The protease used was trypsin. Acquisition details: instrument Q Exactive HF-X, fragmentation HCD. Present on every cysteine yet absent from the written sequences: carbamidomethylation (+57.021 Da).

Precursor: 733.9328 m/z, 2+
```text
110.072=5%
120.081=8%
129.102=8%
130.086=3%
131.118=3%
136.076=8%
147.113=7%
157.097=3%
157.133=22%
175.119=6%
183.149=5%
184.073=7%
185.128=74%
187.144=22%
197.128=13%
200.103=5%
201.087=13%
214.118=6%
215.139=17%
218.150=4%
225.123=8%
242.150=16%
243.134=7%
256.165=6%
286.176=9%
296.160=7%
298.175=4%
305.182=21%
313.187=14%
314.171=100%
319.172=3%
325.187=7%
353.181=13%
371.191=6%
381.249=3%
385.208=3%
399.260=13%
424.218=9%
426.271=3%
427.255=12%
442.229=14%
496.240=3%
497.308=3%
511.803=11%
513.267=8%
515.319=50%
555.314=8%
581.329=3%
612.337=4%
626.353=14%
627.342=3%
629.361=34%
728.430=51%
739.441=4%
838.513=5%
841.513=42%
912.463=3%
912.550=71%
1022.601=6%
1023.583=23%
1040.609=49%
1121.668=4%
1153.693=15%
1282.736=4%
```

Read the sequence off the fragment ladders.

The precursor is at m/z 733.9328, its charge is 2+, and its neutral mass is 1465.851 Da.

The y ladder begins at 19.018 (water plus a proton) and is read from the C-terminus:
y1 147.113: +128.095 = K
y2 218.150: +71.037 = A
y3 305.182: +87.032 = S
y5 515.319: +210.137 = tentatively L/I + P, order unknown
y6 629.361: +114.042 = N
y7 728.430: +99.069 = V
y8 841.513: +113.083 = L/I
y9 912.550: +71.037 = A
y10 1040.609: +128.059 = Q
y11 1153.693: +113.084 = L/I
y12 1282.736: +129.043 = E
Beyond the last y ion, up to the whole peptide (MH+): 184.12 = tentatively A + L/I, order unknown

b-ion ladder, read starting at the N-terminus, from a single proton (1.007):
b2 185.128: +184.121 = tentatively A + L/I, order unknown
b3 314.171: +129.043 = E
b4 427.255: +113.084 = L/I
b5 555.314: +128.059 = Q
b6 626.353: +71.039 = A
b7 739.441: +113.088 = L/I

From these steps alone: [184.121 Da]ELQALVN[210.137 Da]SAK. Any L could be I.

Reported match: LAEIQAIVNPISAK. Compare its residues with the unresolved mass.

Gap 184.121 -> LA (184.121)
Gap 210.137 -> PI (210.137)
Peptide mass: 1465.850 Da (calculated).

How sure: 0.99
Peak identities: y1 at 147.113 | y2 at 218.150 | y3 at 305.182 | y5 at 515.319 | y6 at 629.361 | y7 at 728.430 | y8 at 841.513 | y9 at 912.550 | y10 at 1040.609 | y11 at 1153.693 | y12 at 1282.736 | b2 at 185.128 | b3 at 314.171 | b4 at 427.255 | b5 at 555.314 | b6 at 626.353 | b7 at 739.441 | y1-18 at 129.102 | y1-17 at 130.086 | y5-18 at 497.308 | y6-17 at 612.337 | y10-18 at 1022.601 | y10-17 at 1023.583 | y10-18^2+ at 511.803 | b3-18 at 296.160 | a2 at 157.133 | a3 at 286.176 | a4 at 399.260 | internal QA at 200.103 | internal AE at 201.087 | internal VN at 214.118 | internal EI-28 at 215.139 | internal EI-18 at 225.123 | internal IQ at 242.150 | internal EI at 243.134 | internal PIS at 298.175 | internal IQA at 313.187 | internal NPI at 325.187 | internal EIQ-18 at 353.181 | internal EIQ at 371.191 | internal IQAI at 426.271 | internal AEIQ at 442.229